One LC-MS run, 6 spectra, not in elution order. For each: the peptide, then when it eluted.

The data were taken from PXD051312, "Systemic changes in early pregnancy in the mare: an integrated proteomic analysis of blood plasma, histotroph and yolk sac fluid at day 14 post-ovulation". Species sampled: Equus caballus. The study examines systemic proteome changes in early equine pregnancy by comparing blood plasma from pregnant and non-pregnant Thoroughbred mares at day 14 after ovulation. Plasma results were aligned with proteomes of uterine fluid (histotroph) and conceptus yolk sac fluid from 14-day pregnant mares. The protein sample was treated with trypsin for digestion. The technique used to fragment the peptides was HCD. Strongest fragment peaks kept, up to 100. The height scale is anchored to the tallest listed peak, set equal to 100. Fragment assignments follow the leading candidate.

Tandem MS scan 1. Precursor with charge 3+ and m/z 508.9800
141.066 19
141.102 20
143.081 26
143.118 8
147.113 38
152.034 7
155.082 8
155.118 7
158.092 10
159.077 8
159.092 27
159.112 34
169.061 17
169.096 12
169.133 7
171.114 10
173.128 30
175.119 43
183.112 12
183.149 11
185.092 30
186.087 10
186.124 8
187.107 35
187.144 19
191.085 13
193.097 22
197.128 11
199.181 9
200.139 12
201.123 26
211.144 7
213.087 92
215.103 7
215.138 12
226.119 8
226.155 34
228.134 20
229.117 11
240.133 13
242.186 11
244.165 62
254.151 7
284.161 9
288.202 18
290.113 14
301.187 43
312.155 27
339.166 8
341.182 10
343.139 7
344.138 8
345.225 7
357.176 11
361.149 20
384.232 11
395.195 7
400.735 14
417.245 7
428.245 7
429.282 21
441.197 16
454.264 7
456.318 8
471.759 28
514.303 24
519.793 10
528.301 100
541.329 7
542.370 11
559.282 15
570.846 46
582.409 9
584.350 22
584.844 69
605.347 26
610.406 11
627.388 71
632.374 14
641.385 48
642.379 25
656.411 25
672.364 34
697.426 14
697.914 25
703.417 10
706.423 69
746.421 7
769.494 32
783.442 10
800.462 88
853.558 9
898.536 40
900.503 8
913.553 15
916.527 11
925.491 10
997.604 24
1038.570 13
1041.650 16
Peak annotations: 147.11 (y1); 244.17 (y2); 853.56 (y7); 706.42 (y12²⁺); 201.12 (b2); 672.36 (b6); 528.30 (b9²⁺); 584.84 (b10²⁺); 641.39 (b11²⁺); 226.16 (y2-H2O); 697.91 (y12-NH3²⁺); 183.11 (b2-H2O); 1038.57 (b9-NH3); 519.79 (b9-NH3²⁺); 632.37 (b11-H2O²⁺); 173.13 (a2); 384.23 (internal-LNR)
Top hit: ISSRIDLNRLLPK (confidence 98%)
Probable second peptide in the scan: VSMPDVELNLKGPK/3 at m/z 509.61, with 187.11 (b2); 301.19 (y3); 429.28 (y4); 542.37 (y5); 656.41 (y6); 769.49 (y7); 898.54 (y8); 997.60 (y9)
RT (min): 72.1

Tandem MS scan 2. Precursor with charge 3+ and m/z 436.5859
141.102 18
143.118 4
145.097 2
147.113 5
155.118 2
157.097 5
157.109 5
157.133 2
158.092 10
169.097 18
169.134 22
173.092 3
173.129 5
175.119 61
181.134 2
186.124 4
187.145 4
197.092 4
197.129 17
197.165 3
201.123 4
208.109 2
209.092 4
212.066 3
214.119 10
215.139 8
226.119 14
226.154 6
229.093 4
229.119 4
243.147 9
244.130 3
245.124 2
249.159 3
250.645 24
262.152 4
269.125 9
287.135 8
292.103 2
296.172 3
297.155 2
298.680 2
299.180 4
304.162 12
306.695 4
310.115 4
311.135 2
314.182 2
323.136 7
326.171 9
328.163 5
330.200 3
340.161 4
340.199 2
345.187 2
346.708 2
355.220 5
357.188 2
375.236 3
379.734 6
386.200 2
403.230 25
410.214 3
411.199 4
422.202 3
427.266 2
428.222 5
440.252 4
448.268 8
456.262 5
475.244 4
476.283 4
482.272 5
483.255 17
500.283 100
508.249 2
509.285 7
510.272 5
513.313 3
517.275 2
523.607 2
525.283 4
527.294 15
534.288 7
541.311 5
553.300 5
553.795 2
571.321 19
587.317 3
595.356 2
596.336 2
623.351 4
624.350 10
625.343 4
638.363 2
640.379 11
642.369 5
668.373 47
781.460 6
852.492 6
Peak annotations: 175.12 (y1); 304.16 (y2); 403.23 (y3); 500.28 (y4); 250.65 (y4²⁺); 571.32 (y5); 668.37 (y6); 781.46 (y7); 852.49 (y8); 214.12 (b2); 328.16 (b3); 456.26 (b4); 527.29 (b5); 640.38 (b6); 157.11 (y1-H2O); 158.09 (y1-NH3); 287.14 (y2-NH3); 386.20 (y3-NH3); 482.27 (y4-H2O); 483.26 (y4-NH3); 197.09 (b2-NH3); 311.14 (b3-NH3); 509.29 (b5-H2O); 510.27 (b5-NH3); 623.35 (b6-NH3); 186.12 (a2); 141.10 (internal-PA-CO); 169.10 (internal-PA); 169.13 (internal-PV-CO); 197.13 (internal-PV); 201.12 (internal-VE-CO); 229.09 (internal-NN); 229.12 (internal-VE); 243.15 (internal-NK); 314.18 (internal-NKA); 326.17 (internal-PVE); 357.19 (internal-NNK); 427.27 (internal-NKAL)
Top hit: VNNKALPAPVER (confidence 99%)
RT (min): 36.3

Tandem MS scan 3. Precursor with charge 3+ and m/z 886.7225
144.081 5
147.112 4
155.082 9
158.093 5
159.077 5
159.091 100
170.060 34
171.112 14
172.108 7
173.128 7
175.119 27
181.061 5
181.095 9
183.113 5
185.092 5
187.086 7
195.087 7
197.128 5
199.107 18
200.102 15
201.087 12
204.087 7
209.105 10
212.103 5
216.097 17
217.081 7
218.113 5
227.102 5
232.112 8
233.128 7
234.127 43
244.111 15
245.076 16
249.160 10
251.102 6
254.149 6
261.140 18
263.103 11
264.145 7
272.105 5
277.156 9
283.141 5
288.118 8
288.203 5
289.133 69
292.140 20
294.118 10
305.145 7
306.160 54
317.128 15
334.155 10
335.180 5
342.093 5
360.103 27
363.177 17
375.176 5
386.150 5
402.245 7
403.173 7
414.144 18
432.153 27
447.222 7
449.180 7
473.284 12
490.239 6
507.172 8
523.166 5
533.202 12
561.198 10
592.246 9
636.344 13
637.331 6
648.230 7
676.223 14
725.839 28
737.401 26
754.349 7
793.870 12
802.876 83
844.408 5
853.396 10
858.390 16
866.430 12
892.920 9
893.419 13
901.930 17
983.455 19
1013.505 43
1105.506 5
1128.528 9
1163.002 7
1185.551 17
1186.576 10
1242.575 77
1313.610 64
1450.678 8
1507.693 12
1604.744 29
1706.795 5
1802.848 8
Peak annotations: 175.12 (y1); 288.20 (y2); 402.25 (y3); 473.28 (y4); 636.34 (y5); 737.40 (y6); 866.43 (y7); 1013.51 (y8); 1128.53 (y9); 1185.55 (y10); 1242.58 (y11); 1313.61 (y12); 1450.68 (y13); 725.84 (y13²⁺); 1507.69 (y14); 754.35 (y14²⁺); 1604.74 (y15); 802.88 (y15²⁺); 853.40 (y16²⁺); 1802.85 (y17); 901.93 (y17²⁺); 983.46 (y18²⁺); 1163.00 (y21²⁺); 334.16 (b2); 449.18 (b3); 158.09 (y1-NH3); 793.87 (y15-H2O²⁺); 892.92 (y17-H2O²⁺); 893.42 (y17-NH3²⁺); 306.16 (a2); 155.08 (internal-PG); 171.11 (internal-PT-CO); 181.10 (internal-PT-H2O); 195.09 (internal-GH); 199.11 (internal-PT); 209.11 (internal-HA); 217.08 (internal-DE-CO); 245.08 (internal-DE); 263.10 (internal-FD); 292.14 (internal-PGH); 342.09 (internal-DED-H2O); 360.10 (internal-DED); 363.18 (internal-PGHA); 490.24 (internal-PTPGH); 507.17 (internal-FDED); 523.17 (internal-DEDY); 159.09 (imm(W))
Top hit: WFDEDYPTPGHAGGDFETYANIR (confidence 99%)
RT (min): 92.5

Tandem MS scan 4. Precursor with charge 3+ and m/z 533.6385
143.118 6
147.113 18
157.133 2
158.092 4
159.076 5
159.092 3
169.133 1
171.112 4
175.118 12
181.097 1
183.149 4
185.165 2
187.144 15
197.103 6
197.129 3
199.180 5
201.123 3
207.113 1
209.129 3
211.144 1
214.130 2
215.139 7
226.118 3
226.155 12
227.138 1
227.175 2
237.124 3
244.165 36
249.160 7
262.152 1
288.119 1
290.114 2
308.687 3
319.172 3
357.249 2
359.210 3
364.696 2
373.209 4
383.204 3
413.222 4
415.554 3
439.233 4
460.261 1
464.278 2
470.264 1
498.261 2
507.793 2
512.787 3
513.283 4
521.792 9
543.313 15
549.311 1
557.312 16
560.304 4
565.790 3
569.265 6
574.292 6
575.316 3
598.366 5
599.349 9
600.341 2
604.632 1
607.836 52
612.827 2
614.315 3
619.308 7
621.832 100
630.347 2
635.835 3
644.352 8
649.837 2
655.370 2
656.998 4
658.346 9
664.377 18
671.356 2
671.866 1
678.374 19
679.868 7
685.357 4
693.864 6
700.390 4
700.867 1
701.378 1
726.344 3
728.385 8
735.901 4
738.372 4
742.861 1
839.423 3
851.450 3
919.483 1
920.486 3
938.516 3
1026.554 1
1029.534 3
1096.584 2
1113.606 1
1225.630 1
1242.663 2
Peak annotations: 147.11 (y1); 244.17 (y2); 357.25 (y3); 214.13 (b2); 308.69 (b5²⁺); 373.21 (b6²⁺); 521.79 (b9²⁺); 1113.61 (b10); 557.31 (b10²⁺); 1242.66 (b11); 621.83 (b11²⁺); 678.37 (b12²⁺); 226.16 (y2-H2O); 227.14 (y2-NH3); 197.10 (b2-NH3); 728.39 (b6-NH3); 364.70 (b6-NH3²⁺); 413.22 (b7-NH3²⁺); 938.52 (b8-NH3); 512.79 (b9-H2O²⁺); 513.28 (b9-NH3²⁺); 1096.58 (b10-NH3); 1225.63 (b11-NH3); 612.83 (b11-H2O²⁺); 159.08 (internal-SA); 183.15 (internal-PL-CO); 201.12 (internal-LS); 211.14 (internal-PL); 288.12 (internal-SAE); 383.20 (internal-REP)
Top hit: GRVFREPLSAELPK (confidence 99%)
RT (min): 60.0

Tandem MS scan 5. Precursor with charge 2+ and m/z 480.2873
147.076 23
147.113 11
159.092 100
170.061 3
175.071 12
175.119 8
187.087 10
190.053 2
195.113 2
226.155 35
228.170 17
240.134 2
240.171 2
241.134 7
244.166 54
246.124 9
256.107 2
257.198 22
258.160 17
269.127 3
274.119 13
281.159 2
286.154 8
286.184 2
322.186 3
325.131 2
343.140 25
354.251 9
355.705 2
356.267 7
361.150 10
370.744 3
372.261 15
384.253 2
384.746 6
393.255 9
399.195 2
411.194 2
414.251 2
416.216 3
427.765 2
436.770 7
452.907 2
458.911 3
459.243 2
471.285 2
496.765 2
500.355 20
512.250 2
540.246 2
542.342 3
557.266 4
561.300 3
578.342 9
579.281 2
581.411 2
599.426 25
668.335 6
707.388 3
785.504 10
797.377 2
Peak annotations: 147.11 (y1); 244.17 (y2); 372.26 (y3); 500.36 (y4); 599.43 (y5); 785.50 (y6); 393.26 (y6²⁺); 436.77 (y7²⁺); 175.07 (b2); 361.15 (b3); 226.16 (y2-H2O); 354.25 (y3-H2O); 384.75 (y6-NH3²⁺); 427.77 (y7-H2O²⁺); 343.14 (b3-H2O); 147.08 (a2); 471.29 (prec-H2O²⁺); 228.17 (internal-VK); 246.12 (internal-SW-CO); 256.11 (internal-SW-H2O); 257.20 (internal-KK); 258.16 (internal-WV-CO); 274.12 (internal-SW); 286.15 (internal-WV); 356.27 (internal-VKK); 414.25 (internal-WVK); 542.34 (internal-WVKK); 159.09 (imm(W))
Top hit: SSWVKKPK (confidence 99%)
RT (min): 23.9

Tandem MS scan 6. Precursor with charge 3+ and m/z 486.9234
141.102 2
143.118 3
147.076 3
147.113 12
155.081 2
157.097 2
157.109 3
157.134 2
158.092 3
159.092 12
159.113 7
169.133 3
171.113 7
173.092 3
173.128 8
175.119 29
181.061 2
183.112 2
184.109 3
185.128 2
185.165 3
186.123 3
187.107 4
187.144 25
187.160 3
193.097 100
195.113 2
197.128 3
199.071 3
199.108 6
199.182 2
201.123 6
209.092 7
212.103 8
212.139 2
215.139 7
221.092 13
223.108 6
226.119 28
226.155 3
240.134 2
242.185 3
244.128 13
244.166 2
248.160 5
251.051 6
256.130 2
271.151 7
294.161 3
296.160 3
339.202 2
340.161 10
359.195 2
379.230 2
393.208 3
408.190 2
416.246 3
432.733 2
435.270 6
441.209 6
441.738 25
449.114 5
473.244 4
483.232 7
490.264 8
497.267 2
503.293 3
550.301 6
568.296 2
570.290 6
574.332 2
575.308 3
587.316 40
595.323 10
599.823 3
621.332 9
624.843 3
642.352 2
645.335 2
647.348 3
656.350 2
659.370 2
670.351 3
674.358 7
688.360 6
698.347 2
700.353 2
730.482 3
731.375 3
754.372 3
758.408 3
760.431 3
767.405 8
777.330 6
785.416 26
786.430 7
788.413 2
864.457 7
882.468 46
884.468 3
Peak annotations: 147.11 (y1); 248.16 (y2); 490.26 (y4); 587.32 (y5); 294.16 (y5²⁺); 688.36 (y6); 785.42 (y7); 393.21 (y7²⁺); 882.47 (y8); 441.74 (y8²⁺); 221.09 (b2); 674.36 (b6); 359.20 (y3-NH3); 570.29 (y5-NH3); 670.35 (y6-H2O); 767.41 (y7-H2O); 864.46 (y8-H2O); 432.73 (y8-H2O²⁺); 754.37 (b7-NH3); 193.10 (a2); 171.11 (internal-PT-CO); 184.11 (internal-PN-CO); 195.11 (internal-PP); 199.11 (internal-PT); 212.10 (internal-PN); 226.16 (internal-KP); 244.13 (internal-DK); 296.16 (internal-PPT); 340.16 (internal-PNQ); 441.21 (internal-TPNQ)
Top hit: GYLDKPPTPNQTK (confidence 99%)
RT (min): 41.2